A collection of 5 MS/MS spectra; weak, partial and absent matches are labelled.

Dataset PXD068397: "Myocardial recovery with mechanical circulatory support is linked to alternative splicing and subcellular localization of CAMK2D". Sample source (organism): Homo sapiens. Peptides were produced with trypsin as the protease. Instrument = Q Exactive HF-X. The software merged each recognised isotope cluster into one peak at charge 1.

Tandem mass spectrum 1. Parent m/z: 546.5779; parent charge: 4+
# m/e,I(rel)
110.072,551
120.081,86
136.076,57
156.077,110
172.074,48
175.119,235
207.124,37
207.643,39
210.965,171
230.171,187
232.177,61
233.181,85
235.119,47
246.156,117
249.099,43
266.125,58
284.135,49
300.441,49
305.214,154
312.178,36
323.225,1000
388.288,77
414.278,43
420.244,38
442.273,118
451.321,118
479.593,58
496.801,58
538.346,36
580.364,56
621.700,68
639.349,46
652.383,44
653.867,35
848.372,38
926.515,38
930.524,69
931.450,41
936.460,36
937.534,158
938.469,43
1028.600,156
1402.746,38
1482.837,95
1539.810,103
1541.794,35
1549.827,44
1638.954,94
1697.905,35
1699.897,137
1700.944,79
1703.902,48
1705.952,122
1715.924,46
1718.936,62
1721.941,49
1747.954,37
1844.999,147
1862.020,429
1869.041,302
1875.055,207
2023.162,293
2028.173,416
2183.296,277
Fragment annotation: none made
Rank 1: unknown

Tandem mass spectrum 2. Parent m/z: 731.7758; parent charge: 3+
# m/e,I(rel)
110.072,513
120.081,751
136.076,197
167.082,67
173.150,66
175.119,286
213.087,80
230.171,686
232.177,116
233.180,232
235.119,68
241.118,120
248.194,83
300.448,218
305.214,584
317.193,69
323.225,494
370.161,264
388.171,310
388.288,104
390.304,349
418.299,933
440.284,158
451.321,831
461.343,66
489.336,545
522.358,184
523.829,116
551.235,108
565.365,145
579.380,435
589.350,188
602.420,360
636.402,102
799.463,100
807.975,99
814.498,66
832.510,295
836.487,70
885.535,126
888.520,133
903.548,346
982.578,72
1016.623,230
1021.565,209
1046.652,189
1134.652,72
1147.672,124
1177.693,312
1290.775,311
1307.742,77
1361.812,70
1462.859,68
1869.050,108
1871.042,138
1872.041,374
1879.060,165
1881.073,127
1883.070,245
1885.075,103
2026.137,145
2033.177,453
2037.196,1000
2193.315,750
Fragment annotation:
418.299 b1
451.321 y1
2193.315 precursor
305.214 cleaved tag
390.304 a1
903.548 b6
1290.775 y9
832.510 b5
888.520 y14^2
885.535 b6-H2O
1361.812 y10
814.498 b5-H2O
Rank 1: (tmtpro)-IETIAASSTPTPIRK(tmtpro)
Probability: 40%
Alternative assignments: anything else - 60%

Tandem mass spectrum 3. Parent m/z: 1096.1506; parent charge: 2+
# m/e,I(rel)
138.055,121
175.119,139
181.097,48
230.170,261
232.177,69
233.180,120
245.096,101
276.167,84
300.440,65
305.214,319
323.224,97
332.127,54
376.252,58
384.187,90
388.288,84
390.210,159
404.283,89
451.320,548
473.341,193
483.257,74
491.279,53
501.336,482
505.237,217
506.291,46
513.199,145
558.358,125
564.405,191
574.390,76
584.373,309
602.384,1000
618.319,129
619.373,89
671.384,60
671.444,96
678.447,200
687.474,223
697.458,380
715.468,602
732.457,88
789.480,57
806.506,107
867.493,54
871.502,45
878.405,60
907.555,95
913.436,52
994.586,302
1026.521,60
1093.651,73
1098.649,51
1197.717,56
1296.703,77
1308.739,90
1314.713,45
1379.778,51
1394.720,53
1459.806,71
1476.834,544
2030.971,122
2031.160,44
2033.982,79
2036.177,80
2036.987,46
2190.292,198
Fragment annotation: none made
Rank 1: unidentified

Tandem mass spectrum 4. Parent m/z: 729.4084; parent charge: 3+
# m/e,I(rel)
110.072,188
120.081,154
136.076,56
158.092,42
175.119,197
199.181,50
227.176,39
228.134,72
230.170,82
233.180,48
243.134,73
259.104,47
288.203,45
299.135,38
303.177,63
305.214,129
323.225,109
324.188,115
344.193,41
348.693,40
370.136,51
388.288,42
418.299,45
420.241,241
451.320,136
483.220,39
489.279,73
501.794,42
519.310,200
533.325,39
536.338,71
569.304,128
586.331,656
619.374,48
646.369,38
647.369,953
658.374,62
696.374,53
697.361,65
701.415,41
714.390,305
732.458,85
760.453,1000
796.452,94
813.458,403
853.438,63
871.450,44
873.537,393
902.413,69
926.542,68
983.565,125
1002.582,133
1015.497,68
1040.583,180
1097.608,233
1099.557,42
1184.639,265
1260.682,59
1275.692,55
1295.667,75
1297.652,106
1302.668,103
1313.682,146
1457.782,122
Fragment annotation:
760.453 b4
647.369 b3
873.537 b5
175.119 y1
110.072 imm H
1313.682 y12
305.214 cleaved tag
1457.782 b10
732.458 a4
1295.667 y12-H2O
619.374 a3
288.203 y2
158.092 y1-NH3
533.325 b2
Rank 1: (tmtpro)-VENIIRGM(ox)SHSPSVALR
Probability: 55%
Alternative assignments: anything else - 45%

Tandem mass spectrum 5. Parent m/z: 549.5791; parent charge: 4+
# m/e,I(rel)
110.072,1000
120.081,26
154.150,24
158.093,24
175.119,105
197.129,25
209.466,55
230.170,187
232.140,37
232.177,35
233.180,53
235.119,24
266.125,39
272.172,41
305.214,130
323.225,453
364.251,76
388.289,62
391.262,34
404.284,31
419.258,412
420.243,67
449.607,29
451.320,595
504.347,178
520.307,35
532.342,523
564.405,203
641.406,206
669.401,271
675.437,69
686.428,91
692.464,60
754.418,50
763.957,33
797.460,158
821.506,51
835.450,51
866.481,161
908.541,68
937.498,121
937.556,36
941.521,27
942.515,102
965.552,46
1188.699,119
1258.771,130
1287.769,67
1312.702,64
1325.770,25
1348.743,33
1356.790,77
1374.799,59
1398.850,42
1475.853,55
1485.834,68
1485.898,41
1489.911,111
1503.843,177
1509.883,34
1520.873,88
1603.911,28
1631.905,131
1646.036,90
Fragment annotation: none made
Rank 1: unidentified